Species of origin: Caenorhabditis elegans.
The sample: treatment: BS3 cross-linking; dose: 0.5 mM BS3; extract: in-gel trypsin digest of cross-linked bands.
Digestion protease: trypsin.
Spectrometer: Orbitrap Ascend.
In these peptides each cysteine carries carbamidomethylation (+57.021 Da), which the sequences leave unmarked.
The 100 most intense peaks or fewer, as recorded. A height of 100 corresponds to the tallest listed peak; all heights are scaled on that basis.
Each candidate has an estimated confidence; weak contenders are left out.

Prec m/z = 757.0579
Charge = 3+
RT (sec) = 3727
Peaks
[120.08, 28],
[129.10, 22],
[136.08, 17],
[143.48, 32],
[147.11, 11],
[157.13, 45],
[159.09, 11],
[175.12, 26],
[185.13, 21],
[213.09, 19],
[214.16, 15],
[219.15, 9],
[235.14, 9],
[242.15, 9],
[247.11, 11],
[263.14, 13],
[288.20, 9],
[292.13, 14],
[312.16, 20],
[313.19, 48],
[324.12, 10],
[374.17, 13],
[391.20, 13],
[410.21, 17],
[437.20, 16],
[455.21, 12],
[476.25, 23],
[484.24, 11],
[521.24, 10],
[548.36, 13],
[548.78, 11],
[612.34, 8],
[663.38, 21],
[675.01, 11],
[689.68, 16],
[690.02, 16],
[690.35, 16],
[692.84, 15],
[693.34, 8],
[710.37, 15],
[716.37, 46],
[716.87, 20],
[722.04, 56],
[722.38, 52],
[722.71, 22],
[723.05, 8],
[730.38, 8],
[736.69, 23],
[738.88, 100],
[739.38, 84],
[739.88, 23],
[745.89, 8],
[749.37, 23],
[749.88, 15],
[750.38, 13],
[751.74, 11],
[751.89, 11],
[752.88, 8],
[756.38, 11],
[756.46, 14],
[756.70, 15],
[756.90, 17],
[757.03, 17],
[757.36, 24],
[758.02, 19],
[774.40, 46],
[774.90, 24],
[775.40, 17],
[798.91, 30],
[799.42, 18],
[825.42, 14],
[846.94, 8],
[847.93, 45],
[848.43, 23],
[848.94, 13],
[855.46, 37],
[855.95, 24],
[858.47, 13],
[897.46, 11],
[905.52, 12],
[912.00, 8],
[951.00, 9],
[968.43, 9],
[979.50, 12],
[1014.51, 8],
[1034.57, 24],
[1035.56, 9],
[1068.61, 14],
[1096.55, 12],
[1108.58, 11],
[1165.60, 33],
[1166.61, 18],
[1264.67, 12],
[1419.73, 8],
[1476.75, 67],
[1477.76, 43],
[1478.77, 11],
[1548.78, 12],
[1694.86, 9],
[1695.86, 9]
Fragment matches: none
Matches: no reliable match
Measured neutral mass: 2268.152 Da